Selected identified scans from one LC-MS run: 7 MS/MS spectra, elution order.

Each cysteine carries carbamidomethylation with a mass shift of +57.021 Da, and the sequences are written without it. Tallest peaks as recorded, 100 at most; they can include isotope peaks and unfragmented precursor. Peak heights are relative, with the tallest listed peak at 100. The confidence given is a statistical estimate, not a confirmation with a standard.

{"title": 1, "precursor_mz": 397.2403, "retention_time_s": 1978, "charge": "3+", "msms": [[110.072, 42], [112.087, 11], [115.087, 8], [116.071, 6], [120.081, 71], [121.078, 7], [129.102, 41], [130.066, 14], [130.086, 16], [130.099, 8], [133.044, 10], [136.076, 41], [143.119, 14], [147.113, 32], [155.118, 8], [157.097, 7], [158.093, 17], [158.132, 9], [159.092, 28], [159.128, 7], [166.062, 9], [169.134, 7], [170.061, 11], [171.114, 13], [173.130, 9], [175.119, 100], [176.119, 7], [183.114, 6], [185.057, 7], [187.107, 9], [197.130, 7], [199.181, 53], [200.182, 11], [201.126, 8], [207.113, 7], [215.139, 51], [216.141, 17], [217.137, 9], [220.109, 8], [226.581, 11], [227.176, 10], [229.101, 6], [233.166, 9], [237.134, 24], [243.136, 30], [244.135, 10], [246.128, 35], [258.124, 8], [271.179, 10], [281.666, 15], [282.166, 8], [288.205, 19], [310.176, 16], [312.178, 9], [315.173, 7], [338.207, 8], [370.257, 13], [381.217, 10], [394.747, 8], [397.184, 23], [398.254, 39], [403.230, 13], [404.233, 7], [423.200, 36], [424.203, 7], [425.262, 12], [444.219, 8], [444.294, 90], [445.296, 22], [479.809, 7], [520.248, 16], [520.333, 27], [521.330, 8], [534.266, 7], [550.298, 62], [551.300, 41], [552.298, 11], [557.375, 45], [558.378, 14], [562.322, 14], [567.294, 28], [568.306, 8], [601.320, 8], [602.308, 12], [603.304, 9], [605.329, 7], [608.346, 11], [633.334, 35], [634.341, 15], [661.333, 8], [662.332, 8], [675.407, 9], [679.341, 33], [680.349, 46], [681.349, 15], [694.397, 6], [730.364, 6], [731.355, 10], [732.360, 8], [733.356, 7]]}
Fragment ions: 110.072 Imm-H, 112.087 Imm-R-NH3, 158.093 y1-NH3, 175.119 y1, 237.134 b2, 271.179 y2-NH3, 288.205 y2, 423.200 b4, 424.203 b4 isotope, 444.294 y4, 445.296 y4 isotope, 520.248 b5, 557.375 y5, 558.378 y5 isotope, 633.334 b6, 634.341 b6 isotope
Possible sequences:
#1 VHGEPLLGVIR	99%
PTMs: none | Matched intensity: 28% | Order not fixed by the main ion series: V1-H2, G3-E4, G8-V9

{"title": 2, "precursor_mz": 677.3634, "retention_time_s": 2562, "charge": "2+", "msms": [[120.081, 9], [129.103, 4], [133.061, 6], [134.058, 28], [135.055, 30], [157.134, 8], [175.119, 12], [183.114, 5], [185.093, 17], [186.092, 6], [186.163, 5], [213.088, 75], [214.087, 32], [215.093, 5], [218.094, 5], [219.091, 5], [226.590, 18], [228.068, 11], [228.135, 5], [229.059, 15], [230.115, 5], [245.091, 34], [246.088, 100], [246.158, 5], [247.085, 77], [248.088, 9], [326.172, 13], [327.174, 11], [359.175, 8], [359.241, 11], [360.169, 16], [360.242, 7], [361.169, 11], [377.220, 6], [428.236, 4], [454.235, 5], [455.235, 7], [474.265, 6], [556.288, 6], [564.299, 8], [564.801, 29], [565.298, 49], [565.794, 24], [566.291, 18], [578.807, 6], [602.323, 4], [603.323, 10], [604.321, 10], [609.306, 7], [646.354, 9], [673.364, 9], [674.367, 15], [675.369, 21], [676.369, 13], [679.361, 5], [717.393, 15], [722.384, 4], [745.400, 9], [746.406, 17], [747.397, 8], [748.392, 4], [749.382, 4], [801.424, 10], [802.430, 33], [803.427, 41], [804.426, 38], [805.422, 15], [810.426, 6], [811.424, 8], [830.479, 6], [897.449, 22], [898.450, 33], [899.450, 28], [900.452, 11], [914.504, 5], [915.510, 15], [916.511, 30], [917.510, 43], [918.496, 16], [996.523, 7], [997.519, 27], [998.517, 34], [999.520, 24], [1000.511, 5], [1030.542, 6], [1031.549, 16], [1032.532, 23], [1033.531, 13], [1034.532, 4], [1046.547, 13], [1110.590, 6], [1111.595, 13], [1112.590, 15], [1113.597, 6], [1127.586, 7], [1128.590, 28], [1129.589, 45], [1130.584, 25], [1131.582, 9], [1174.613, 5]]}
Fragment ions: 175.119 y1, 228.135 b3, 246.158 y2, 359.241 y3, 474.265 y4, 602.323 y5, 673.364 y6, 801.424 y8, 914.504 y9
Possible sequences:
#1 AGVPDLGAAQDLAR	90%
PTMs: none | Matched intensity: 4% | Order not fixed by the main ion series: A1-V3, P4-D5, G7-A8

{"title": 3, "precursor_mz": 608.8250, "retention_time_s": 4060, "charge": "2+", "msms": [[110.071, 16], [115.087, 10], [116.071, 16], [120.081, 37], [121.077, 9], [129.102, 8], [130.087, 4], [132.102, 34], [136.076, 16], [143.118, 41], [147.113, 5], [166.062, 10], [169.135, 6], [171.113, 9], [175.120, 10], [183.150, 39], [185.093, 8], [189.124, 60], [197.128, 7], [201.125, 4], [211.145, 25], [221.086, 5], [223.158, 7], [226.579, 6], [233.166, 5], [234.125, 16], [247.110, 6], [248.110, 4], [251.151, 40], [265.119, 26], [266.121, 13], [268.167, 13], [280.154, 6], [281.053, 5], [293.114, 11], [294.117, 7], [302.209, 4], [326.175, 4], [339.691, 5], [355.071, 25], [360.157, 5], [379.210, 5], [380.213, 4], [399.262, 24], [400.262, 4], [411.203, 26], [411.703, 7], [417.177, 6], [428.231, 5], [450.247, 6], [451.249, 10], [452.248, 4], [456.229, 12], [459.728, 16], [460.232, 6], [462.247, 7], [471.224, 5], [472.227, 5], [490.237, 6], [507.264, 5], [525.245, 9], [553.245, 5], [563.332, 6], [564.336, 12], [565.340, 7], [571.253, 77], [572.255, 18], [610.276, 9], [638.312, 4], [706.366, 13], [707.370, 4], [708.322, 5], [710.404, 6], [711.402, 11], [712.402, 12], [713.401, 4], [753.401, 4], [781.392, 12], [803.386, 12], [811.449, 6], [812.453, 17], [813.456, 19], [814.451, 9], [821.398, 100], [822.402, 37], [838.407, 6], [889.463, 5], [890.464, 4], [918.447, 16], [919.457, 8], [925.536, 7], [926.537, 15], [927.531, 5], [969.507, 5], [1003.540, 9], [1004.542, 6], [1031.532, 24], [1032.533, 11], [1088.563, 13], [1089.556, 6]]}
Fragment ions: 120.081 Imm-F, 136.076 Imm-Y, 175.120 y1, 265.119 a2, 293.114 b2, 379.210 y3, 450.247 y4, 563.332 y5, 710.404 y6, 811.449 y7
Possible sequences:
#1 EYLTFLAGFR	90%
PTMs: none | Matched intensity: 10% | Order not fixed by the main ion series: E1-Y2, G8-F9

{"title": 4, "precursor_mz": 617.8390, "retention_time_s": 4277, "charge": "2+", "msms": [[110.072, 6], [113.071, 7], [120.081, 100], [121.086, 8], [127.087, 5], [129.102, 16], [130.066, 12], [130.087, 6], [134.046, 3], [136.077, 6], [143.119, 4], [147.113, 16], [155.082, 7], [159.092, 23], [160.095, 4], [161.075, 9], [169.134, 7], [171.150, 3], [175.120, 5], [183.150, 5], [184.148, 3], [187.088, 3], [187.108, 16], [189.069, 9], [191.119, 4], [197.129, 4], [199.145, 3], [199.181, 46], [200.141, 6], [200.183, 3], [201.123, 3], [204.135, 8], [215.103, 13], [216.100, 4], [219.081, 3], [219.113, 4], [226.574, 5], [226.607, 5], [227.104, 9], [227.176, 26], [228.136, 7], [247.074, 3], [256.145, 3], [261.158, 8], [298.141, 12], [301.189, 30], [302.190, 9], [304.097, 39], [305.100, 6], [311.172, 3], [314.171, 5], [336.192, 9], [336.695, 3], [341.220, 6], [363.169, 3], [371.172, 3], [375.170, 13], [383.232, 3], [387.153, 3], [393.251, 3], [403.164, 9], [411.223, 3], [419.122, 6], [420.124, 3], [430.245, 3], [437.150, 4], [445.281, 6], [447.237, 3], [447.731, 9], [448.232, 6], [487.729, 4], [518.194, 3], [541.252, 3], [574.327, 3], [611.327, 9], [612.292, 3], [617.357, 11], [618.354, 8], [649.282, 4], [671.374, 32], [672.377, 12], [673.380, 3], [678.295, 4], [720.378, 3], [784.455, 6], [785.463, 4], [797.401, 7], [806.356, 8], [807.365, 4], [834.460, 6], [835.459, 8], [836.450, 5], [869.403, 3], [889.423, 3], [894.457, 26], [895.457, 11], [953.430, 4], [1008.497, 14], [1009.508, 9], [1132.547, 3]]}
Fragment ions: 120.081 Imm-F, 121.086 Imm-F isotope, 129.102 y1-H2O, 130.087 y1-NH3, 147.113 y1, 159.092 Imm-W, 160.095 Imm-W isotope, 199.181 a2, 200.183 a2 isotope, 227.176 b2, 341.220 b3, 371.172 PWS internal, 393.251 y3, 447.731 y7++, 448.232 y7++ isotope, 611.327 y5, 649.282 PWSMF internal, 797.401 y6, 894.457 y7, 895.457 y7 isotope, 1008.497 y8, 1009.508 y8 isotope
Possible sequences:
#1 ILNPWSMFVK	99%
PTMs: none | Matched intensity: 41% | Order not fixed by the main ion series: S6-M7, F8-V9

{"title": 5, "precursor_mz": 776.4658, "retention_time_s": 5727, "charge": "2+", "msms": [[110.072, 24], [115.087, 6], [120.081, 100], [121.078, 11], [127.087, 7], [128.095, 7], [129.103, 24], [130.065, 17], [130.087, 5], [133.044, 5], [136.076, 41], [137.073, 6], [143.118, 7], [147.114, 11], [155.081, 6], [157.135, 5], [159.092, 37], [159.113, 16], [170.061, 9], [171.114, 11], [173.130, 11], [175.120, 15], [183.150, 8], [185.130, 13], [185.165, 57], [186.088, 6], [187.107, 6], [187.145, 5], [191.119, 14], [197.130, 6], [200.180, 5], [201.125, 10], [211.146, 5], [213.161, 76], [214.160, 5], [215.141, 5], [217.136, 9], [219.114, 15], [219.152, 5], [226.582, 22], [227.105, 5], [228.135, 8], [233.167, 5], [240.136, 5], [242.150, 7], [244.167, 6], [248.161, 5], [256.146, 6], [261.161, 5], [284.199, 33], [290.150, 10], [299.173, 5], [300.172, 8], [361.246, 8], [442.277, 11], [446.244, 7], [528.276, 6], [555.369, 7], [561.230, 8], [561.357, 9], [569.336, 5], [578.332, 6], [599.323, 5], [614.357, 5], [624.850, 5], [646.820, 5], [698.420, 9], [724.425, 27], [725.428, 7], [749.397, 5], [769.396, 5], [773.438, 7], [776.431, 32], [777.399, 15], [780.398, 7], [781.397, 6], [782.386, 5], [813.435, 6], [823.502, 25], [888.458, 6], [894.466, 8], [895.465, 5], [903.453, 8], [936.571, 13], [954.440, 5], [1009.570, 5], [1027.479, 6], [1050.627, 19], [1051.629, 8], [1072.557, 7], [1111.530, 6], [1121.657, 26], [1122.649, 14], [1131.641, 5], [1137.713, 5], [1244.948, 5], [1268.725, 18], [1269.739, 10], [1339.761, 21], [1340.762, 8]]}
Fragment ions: 120.081 Imm-F, 129.103 y1-H2O, 130.087 y1-NH3, 136.076 Imm-Y, 147.114 y1, 157.135 LA-CO internal, 173.130 SI-CO internal, 185.130 LA internal, 185.165 a2, 186.088 AN internal, 187.145 LT-CO internal, 191.119 AF-CO internal, 197.130 LT-H2O internal, 201.125 SI internal, 213.161 b2, 215.141 LT internal, 219.114 AF internal, 228.135 NL internal, 248.161 y2, 284.199 b3, 290.150 AFA internal, 299.173 ANL internal, 361.246 y3, 446.244 FANL internal, 561.357 y5, 599.323 b6-NH3, 724.425 y6, 725.428 y6 isotope, 823.502 y7, 936.571 y8, 1050.627 y9, 1051.629 y9 isotope, 1121.657 y10, 1268.725 y11, 1269.739 y11 isotope, 1339.761 y12, 1340.762 y12 isotope
Possible sequences:
#1 VLAFANLVYSILTK	99%
PTMs: none | Matched intensity: 56% | Order not fixed by the main ion series: V1-L2, S10-I11

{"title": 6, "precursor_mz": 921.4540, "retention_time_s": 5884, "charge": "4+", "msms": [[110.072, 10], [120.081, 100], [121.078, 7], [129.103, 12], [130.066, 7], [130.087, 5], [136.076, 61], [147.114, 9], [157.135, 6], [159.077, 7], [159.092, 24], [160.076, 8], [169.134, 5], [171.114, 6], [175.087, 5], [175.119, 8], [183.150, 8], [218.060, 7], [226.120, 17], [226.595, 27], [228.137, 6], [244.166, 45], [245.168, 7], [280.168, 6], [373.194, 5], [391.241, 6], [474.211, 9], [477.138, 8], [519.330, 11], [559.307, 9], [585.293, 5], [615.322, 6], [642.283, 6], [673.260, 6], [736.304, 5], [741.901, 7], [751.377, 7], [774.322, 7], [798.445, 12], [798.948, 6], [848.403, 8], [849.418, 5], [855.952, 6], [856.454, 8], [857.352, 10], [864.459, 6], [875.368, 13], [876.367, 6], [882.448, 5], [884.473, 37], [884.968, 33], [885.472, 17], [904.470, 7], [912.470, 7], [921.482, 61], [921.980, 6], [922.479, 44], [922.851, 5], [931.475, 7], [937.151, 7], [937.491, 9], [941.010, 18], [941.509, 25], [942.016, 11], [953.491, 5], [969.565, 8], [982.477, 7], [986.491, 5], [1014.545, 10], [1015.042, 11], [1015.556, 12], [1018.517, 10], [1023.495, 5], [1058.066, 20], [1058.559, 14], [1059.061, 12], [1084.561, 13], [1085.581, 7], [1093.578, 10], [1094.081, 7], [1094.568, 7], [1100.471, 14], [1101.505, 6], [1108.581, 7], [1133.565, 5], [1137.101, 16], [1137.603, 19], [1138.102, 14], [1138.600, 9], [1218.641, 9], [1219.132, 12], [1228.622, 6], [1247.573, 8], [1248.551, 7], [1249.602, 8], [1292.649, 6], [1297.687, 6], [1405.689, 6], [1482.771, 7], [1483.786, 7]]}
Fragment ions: 110.072 Imm-H, 120.081 Imm-F, 129.103 y1-H2O, 130.087 y1-NH3, 136.076 Imm-Y, 147.114 y1, 159.077 SA internal, 171.114 LG internal, 218.060 b2, 226.120 PQ internal, 244.166 y2, 245.168 y2 isotope, 391.241 y3, 477.138 b5, 519.330 y4, 673.260 b7, 741.901 y13++, 774.322 b8, 798.445 y14++, 798.948 y14++ isotope, 855.952 y15++, 856.454 y15++ isotope, 857.352 b9-H2O, 875.368 b9, 876.367 b9 isotope, 884.473 y16++, 884.968 y16++ isotope, 885.472 y16++ 2nd isotope, 904.470 y24+++, 941.010 y17++, 941.509 y17++ isotope, 942.016 y17++ 2nd isotope, 969.565 y8, 1014.545 y18++, 1015.042 y18++ isotope, 1058.066 y19++, 1058.559 y19++ isotope, 1059.061 y19++ 2nd isotope, 1084.561 y9, 1093.578 y20++, 1094.081 y20++ isotope, 1100.471 b11, 1137.101 y21++, 1137.603 y21++ isotope, 1138.102 y21++ 2nd isotope, 1138.600 y21++ 3rd isotope, 1218.641 y22++, 1219.132 y22++ isotope, 1482.771 y13, 1483.786 y13 isotope
Possible sequences:
#1 GCGDSPVTTPQFYSASFLGDIGEVIDHVVDKFPK	99%
PTMs: only the fixed ones | Matched intensity: 62% | Order not fixed by the main ion series: G1-C2, G3-S5, P6-V7, G22-I25, H27-D30

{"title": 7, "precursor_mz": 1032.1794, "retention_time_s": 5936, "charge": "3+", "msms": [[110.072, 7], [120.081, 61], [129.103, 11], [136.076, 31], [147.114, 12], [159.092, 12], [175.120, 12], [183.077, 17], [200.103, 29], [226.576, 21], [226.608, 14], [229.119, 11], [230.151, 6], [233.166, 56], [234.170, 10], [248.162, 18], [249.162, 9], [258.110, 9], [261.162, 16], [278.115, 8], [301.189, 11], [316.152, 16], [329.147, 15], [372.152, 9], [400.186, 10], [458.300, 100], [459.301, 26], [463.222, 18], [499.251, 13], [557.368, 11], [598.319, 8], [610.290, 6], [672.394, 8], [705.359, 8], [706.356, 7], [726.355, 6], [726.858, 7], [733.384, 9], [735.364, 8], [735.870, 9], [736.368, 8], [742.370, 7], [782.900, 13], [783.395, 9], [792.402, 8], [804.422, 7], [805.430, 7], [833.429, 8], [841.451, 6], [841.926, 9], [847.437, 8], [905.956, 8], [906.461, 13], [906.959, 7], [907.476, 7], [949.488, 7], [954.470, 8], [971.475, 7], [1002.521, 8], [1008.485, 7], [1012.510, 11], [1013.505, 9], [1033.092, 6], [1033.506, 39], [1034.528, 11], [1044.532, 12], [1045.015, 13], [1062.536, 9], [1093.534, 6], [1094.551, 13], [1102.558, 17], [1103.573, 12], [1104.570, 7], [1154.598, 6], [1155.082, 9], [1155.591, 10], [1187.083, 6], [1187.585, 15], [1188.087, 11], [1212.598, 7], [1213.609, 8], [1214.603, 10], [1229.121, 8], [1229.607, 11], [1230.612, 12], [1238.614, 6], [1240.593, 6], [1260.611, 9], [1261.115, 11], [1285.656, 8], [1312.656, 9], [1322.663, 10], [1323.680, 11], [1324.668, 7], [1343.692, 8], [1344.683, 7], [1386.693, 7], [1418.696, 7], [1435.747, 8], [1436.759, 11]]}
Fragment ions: 110.072 Imm-H, 120.081 Imm-F, 136.076 Imm-Y, 159.092 Imm-W, 175.120 y1, 233.166 a2, 234.170 a2 isotope, 261.162 b2, 316.152 ISD internal, 463.222 b4, 705.359 b6-H2O, 706.356 b6-H2O isotope, 733.384 y6, 804.422 y7, 805.430 y7 isotope, 1093.534 y18++, 1212.598 b10, 1213.609 b10 isotope, 1214.603 b10 2nd isotope, 1322.663 y11, 1435.747 y12, 1436.759 y12 isotope
Possible sequences:
#1 FISDLFWVGM[+15.9949]FYHLYNQLATNTLER	90%
PTMs: oxidation on M10 | Matched intensity: 27% | Order not fixed by the main ion series: F1-I2, S3-D4, L5-W7, V8-M10, F11-H13, Y15-L18, T20-E24

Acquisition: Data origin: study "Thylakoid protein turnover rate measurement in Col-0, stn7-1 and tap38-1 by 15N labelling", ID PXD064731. The sample originates from Arabidopsis thaliana. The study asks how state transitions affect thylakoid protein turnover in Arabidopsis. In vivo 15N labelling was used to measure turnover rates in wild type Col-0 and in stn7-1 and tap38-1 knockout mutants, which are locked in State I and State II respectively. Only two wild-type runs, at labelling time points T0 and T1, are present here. Conditions of this sample: strain: Col-0; genotype: wild type; treatment: 15N metabolic labelling. Digestion enzyme: trypsin. MS instrument: Orbitrap Exploris 240 | fragmentation: HCD.